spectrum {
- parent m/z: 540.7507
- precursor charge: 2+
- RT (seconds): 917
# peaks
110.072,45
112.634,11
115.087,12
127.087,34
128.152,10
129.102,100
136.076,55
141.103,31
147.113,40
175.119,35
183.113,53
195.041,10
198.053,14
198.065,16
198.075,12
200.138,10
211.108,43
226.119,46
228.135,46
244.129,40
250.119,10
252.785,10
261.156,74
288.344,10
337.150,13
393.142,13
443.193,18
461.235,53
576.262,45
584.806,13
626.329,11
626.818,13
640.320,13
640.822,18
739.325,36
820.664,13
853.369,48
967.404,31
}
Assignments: 129.102: y1-H2O, 136.076: imm. Y, 147.113: y1, 200.138: a2, 211.108: b2-NH3, 228.135: b2, 244.129: y2-NH3, 261.156: y2, 393.142: internal-NYD, 461.235: y4, 576.262: y5, 739.325: y6, 853.369: y7, 967.404: y8
Peptide matches:
1. LNNYDAENK (prob. 99%)
Modified residues: none; Error: -1.4 ppm; Intensity explained: 57%; Bond coverage: 7 of 8; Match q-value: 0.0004; Protein: Myeloblastin (PRTN3, P24158); Protein positions: 107-115; Observed mass: 1079.487 Da; Specificity: one end was not made by the enzyme; Order not fixed by the main ion series: A6-E7

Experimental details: The analysed material came from Homo sapiens. Digestion enzyme: trypsin. MS/MS acquired on Q Exactive HF.